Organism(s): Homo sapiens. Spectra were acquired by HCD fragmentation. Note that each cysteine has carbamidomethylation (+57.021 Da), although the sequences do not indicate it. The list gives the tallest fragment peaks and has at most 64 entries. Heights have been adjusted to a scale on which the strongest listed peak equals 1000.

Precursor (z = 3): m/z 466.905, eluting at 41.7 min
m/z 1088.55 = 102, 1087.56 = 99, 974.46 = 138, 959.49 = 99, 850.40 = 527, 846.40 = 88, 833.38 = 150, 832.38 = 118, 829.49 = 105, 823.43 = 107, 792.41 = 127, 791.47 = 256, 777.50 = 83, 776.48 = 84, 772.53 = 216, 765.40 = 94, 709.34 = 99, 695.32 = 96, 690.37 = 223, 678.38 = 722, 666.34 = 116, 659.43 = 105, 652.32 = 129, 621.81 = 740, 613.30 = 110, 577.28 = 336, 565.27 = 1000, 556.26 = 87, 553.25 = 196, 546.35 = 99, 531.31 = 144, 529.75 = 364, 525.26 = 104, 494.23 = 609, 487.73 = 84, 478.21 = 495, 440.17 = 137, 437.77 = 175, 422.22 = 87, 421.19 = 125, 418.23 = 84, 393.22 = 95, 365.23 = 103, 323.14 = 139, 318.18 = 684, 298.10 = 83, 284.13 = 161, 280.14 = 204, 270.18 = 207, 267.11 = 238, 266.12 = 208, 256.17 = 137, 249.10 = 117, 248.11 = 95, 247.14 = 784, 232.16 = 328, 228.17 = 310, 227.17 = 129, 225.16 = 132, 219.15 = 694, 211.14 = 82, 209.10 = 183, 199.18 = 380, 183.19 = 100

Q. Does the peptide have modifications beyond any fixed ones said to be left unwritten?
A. Yes. On the peptide: carbamylation on the N-terminus.

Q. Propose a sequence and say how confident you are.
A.
#1 [Carbamyl]-LLAAHCIVGHQH: 0.99

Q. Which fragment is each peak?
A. 565.27 y10^2+ | 621.81 y11^2+ | 494.23 y8^2+ | 850.40 y7 | 478.21 y4 | 529.75 y9^2+ | 577.28 y5 | 267.11 y2-17 | 690.37 y6 | 266.12 y2-18 | 270.18 b2 | 280.14 int AAH | 284.13 y2 | 833.38 y7-17 | 323.14 int GHQ | 440.17 int AAHC | 256.17 int LAA | 421.19 y3 | 613.30 y11-17^2+ | 709.34 b6 | 393.22 int LAAH | 422.22 int VGHQ

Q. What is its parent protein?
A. Nuclear receptor-binding protein (NRBP1, Q9UHY1), residues 335 to 346.

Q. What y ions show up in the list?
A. y2, y3, y4, y5, y6, y7, y8, y9, y10 and y11.